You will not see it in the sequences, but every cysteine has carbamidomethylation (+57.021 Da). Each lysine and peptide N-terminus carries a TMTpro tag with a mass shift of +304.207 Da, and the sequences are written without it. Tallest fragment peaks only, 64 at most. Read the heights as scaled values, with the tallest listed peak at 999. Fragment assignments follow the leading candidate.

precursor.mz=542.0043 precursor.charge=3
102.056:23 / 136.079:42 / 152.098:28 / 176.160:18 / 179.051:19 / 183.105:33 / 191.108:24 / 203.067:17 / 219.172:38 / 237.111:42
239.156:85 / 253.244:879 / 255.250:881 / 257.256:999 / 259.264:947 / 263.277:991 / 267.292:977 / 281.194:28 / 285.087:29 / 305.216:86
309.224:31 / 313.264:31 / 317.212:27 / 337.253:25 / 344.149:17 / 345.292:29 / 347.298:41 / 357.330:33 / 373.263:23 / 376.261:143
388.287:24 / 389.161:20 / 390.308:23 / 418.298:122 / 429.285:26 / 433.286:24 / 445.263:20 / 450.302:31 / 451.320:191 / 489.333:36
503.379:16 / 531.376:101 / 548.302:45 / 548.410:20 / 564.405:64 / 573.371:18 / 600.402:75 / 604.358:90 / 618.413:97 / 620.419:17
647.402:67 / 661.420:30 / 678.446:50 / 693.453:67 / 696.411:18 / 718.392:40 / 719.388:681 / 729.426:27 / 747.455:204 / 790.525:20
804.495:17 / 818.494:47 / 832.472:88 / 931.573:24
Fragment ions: y1 +K (451.32), y2 +L (564.41), y3 +E (693.45), b1 +L (418.30), b2 +L (531.38), b3 +S (618.41), b4 +E (747.46), b5 +A (818.49), b6 +L (931.57), b3-H2O (600.40), a1 (390.31), immonium E (102.06), whole tag (305.22)
Best candidate: LLSEALELK
Confidence: high
PTMs: only the fixed ones
Molecular formula: C62[13C]14H132N12[15N]4O21
Precursor mass error: -11.9 ppm
Intensity explained: 12%
Bonds covered: 8 of 8

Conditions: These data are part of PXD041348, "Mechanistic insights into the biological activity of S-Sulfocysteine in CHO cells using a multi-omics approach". Material from Cricetulus griseus was analysed. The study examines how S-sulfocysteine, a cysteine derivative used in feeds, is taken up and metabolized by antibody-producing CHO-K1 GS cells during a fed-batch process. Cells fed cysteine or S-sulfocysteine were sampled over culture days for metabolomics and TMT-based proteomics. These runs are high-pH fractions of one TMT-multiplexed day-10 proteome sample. Sample conditions: run type: fraction series; strain: CHO-K1 GS; material: cells; extract: tryptic peptides, high pH reversed-phase fraction; fraction: fraction 3. Proteins were subjected to digestion with trypsin. Instrument | timsTOF Pro.